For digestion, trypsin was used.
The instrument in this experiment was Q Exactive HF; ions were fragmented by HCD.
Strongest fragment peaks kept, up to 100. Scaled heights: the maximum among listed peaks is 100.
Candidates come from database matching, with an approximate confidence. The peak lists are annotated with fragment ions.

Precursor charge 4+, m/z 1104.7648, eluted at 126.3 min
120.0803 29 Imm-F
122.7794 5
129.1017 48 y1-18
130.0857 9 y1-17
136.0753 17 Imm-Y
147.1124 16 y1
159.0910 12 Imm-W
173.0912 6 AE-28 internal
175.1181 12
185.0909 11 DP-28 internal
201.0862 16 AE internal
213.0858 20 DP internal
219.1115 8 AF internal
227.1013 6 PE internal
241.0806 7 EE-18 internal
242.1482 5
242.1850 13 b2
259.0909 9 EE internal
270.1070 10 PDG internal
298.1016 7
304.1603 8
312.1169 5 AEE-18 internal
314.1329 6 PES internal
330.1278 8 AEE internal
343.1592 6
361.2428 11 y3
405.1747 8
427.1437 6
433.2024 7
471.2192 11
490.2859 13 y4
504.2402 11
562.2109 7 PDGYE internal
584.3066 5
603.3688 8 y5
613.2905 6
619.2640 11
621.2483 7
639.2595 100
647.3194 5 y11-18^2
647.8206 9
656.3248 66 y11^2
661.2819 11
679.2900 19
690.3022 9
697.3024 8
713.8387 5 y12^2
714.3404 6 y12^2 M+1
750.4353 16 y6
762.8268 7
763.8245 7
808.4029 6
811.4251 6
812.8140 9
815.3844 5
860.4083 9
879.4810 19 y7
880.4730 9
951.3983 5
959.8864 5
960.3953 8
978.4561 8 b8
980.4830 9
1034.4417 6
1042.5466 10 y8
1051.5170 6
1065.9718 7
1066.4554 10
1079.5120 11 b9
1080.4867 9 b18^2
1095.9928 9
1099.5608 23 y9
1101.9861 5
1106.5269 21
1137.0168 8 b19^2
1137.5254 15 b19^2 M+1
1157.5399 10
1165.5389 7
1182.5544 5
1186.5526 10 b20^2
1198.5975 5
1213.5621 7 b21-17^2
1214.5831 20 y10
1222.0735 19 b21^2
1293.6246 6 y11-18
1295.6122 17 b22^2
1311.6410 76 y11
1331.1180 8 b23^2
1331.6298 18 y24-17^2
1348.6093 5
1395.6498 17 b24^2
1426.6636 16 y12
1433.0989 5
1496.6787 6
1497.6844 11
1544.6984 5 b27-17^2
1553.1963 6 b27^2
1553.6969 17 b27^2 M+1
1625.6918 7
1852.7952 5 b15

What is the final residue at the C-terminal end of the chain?
Lysine, K.

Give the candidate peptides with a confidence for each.
LKPESMYETWEDDLDGIHIVAFAEEADPDGYEFLETLK
Estimated confidence: confident
Alternative assignments: none